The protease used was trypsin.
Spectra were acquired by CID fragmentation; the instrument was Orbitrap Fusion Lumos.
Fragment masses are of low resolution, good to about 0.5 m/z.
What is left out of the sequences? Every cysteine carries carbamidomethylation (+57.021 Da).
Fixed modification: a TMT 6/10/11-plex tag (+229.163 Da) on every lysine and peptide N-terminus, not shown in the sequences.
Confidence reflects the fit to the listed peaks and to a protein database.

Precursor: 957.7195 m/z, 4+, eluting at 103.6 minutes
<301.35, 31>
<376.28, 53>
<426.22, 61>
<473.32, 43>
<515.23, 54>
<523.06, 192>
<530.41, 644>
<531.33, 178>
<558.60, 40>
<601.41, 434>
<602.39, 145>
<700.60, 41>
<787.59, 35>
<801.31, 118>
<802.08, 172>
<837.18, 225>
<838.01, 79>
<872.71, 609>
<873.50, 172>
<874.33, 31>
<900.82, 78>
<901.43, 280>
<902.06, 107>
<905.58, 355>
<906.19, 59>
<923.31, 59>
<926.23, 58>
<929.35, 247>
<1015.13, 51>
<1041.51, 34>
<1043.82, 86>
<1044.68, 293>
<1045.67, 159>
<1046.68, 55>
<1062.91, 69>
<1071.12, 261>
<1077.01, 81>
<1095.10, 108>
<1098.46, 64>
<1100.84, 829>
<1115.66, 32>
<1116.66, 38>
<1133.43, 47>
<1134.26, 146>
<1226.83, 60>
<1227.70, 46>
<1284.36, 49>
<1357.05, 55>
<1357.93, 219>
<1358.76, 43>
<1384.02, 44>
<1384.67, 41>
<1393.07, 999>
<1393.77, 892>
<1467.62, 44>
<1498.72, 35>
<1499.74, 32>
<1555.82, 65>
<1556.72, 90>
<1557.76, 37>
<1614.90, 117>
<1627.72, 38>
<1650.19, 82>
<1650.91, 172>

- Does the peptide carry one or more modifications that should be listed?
  None.

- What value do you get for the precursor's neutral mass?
  3826.849 Da, which is the difference m/z − 1.00728 multiplied by 4.

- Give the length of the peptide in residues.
  The peptide has 34 residues.

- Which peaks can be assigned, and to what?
  y_1 +K at 376.28, y_3 +PG at 530.41, y_4 +A at 601.41, y_4++ at 301.35, y_5 +V at 700.60, y_6 +S at 787.59, y_8 +PC at 1044.68, y_8++ at 523.06, y_9 +A at 1115.66, y_9++ at 558.60, b_2 +QD at 473.32, b_8 at 1100.84, b_13++ at 801.31, b_14++ +A at 837.18, b_15++ +A at 872.71, b_16++ +G at 901.43, b_19++ +PPE at 1062.91, b_23++ at 1226.83, b_25++ +NF at 1357.05, b_26++ +A at 1393.07, b_31++ at 1650.19, b_29-H2O++ at 1555.82, y_3 isotope at 531.33, y_4 isotope at 602.39, y_8 isotope at 1045.67

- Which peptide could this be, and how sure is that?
  QDPGTDRTEDSGLAAGPPEAAGENFAPCSVAPGK
ID confidence: almost certain, 99%